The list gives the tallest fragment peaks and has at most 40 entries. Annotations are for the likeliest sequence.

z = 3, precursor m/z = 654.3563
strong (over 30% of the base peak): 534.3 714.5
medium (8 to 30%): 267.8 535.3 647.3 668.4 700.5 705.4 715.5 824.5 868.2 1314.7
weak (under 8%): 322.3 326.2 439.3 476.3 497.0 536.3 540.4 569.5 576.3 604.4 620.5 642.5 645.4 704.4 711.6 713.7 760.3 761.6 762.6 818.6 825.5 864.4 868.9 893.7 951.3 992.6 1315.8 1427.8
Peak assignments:
ion	m/z
y4^2	267.8
y2	322.3
b3	326.2
b4	439.3
y8^2	476.3
b11-H2O^2	497.0
y4	534.3
y4 13C	535.3
b5	540.4
b13-H2O^2	620.5
y5	647.3
b7	668.4
y6	704.4
b15-H2O^2	705.4
y14^2	711.6
b15^2	714.5
y16^2	818.6
b9	824.5
b9 13C	825.5
y7	864.4
y17^2	868.2
y8	951.3
b11-H2O	992.6
b14	1314.7
b14 13C	1315.8
b15	1427.8
Best hit: IIVLTGAGVSVSC[Carbamidomethyl]GIPDFR
Probability: 99%
Precursor error: +1.0 ppm; Backbone bonds with an ion: 12 of 18

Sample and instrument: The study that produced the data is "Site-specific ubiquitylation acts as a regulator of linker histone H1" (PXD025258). The study makes linker histone H1.2 carrying ubiquitin at defined lysines (K17, K64, K206) by click chemistry. It maps the ubiquitin-dependent interactome in HEK 293T lysate by affinity purification-MS and checks the products by intact-mass and peptide MS. The one deposited run is an intact-mass measurement on a micrOTOF II. The sample: method: intact protein mass, micrOTOF II ESI-TOF. For digestion, trypsin was used. Ion dissociation was performed by CID. Fragment m/z values are accurate only to about 0.5.